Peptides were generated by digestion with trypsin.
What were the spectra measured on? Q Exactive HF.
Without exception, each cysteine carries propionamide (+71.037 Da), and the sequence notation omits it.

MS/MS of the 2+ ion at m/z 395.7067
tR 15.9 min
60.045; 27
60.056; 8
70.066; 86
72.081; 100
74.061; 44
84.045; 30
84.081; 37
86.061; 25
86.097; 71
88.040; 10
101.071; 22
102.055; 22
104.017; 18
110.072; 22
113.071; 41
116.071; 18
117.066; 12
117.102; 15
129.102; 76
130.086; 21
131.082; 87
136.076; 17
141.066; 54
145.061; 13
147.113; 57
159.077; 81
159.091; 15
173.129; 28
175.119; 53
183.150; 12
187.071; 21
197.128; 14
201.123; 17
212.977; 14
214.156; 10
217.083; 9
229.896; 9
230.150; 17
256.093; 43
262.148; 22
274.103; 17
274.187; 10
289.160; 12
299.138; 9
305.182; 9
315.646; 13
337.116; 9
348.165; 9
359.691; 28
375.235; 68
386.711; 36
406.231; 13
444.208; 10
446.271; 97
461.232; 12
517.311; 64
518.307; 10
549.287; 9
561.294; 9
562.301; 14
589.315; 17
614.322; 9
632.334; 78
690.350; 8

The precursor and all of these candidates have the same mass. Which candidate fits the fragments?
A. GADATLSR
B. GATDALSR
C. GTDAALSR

C
How many b and y ions does each candidate match? 3 for A, 5 for B and 8 for C.

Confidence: confident
Fragment ions: y1 (175.12); y2 (262.15); y3 (375.24); y4 (446.27); y5 (517.31); y6 (632.33); b2 (159.08); b3 (274.10); y6-H2O (614.32); b2-H2O (141.07); b3-H2O (256.09); a2 (131.08); imm S (60.05); imm T (74.06); imm L/I (86.10); imm D (88.04)